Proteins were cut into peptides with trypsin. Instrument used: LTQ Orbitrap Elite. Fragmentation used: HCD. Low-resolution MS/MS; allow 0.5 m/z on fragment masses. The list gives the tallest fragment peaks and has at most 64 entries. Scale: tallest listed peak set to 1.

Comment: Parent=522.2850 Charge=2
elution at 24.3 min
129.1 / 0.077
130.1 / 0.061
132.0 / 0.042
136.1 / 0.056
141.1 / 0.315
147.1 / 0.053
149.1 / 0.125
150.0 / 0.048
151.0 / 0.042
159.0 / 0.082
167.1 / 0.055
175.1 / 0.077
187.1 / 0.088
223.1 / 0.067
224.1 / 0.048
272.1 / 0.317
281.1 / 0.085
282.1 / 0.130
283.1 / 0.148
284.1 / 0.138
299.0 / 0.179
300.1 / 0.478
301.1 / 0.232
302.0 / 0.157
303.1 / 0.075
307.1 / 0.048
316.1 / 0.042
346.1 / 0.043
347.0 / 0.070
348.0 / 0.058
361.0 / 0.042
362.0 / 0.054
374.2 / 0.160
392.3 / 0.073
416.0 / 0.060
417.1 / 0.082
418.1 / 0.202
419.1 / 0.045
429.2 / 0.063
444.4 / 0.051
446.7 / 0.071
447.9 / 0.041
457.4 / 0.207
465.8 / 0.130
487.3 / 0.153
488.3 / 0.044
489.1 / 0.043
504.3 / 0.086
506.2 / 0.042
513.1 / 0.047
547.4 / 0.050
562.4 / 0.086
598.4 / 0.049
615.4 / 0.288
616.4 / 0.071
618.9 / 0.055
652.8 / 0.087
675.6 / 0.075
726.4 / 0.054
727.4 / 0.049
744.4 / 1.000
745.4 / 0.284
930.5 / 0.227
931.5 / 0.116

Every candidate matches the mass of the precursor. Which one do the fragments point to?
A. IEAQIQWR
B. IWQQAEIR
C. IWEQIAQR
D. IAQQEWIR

Answer: C
Matches (b and y ions) = 6 for A, 8 for B, 10 for C and 4 for D.

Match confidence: secure
Annotation: 159.0 immonium W | 175.1 y1 | 272.1 a2 | 282.1 b2-H2O | 300.1 b2 | 374.2 y3 | 429.2 b3 | 465.8 y7^2 | 487.3 y4 | 488.3 y4 isotope | 598.4 y5-NH3 | 615.4 y5 | 616.4 y5 isotope | 726.4 y6-H2O | 744.4 y6 | 745.4 y6 isotope | 930.5 y7 | 931.5 y7 isotope